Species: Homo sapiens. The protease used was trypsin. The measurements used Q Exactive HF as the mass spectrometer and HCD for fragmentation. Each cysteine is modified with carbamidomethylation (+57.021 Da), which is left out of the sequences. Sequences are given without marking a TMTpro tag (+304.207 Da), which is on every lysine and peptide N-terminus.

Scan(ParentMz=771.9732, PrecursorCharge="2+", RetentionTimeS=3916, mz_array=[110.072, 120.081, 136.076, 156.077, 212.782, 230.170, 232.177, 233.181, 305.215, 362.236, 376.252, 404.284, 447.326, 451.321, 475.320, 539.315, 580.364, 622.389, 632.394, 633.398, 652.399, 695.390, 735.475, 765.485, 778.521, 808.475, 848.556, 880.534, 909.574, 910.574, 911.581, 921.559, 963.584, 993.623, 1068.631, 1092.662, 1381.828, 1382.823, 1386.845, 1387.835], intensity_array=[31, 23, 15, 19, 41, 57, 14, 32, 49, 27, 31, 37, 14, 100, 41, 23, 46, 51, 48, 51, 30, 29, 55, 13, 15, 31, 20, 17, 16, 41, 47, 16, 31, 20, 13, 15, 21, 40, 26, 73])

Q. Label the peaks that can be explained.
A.
451.32 y1 +K
580.36 y2 +E
695.39 y3 +D
808.48 y4 +L
921.56 y5 +L
1068.63 y6 +F
404.28 b1 +V
475.32 b2 +A
622.39 b3 +F
735.48 b4 +L
848.56 b5 +L
963.58 b6 +D
447.33 a2
120.08 Imm-F
305.22 tag ion

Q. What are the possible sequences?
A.
  VAFLLDEK 0.99

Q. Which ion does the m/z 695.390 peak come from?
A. m/z 695.390 is identified as y3, representing the last 3 residues (DEK), charge 1+.

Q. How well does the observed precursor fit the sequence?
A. That is an error of +0.3 ppm, since the calculated m/z is 771.9730.